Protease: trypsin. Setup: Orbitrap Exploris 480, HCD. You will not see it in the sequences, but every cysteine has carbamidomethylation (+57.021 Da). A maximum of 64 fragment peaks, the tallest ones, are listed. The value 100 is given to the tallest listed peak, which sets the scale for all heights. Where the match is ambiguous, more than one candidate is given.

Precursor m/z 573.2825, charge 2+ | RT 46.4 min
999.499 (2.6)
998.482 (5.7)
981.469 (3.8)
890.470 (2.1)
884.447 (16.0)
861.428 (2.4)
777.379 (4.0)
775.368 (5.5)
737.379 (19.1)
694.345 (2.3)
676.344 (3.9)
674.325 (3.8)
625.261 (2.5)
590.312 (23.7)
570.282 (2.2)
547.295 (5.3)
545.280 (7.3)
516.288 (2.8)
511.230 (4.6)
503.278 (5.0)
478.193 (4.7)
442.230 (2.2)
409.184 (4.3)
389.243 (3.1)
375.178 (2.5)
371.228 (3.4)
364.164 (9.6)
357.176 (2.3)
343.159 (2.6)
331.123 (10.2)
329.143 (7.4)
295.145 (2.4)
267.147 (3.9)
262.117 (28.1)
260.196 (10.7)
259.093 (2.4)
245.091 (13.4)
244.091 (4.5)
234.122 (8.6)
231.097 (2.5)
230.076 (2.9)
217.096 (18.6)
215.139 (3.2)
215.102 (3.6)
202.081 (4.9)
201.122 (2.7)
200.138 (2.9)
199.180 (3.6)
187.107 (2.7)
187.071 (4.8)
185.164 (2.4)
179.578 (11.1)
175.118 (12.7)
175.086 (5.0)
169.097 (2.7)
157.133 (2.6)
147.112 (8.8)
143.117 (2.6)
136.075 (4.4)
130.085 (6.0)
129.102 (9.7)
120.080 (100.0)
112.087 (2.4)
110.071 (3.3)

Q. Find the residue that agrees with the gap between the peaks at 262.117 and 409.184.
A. With a residue mass of 147.068, phenylalanine (F) matches the gap of 147.067.

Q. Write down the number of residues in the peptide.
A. 9 residues.

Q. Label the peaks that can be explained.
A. 120.080 (imm. F) | 129.102 (y1-H2O) | 130.085 (y1-NH3) | 147.112 (y1) | 202.081 (internal SN) | 234.122 (a2) | 244.091 (internal NE) | 245.091 (b2-NH3) | 260.196 (y2) | 262.117 (b2) | 267.147 (internal FF-CO) | 295.145 (internal FF) | 331.123 (internal SNE) | 357.176 (internal NEL) | 371.228 (y3-H2O) | 409.184 (b3) | 478.193 (internal FSNE) | 503.278 (y4) | 590.312 (y5) | 737.379 (y6) | 884.447 (y7) | 981.469 (y8-NH3) | 998.482 (y8)

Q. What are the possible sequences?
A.
  FNFFSNELK (0.99)

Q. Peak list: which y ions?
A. y1, y2, y4, y5, y6, y7 and y8.

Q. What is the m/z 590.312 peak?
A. The m/z 590.312 peak is y5, meaning the last 5 residues (SNELK), charge 1+.

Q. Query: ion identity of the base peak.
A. The peak at m/z 120.080 is assigned to imm. F, which represents the immonium ion of phenylalanine.

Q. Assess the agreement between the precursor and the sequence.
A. m/z calculated: 573.2849. Resulting error: -4.2 ppm.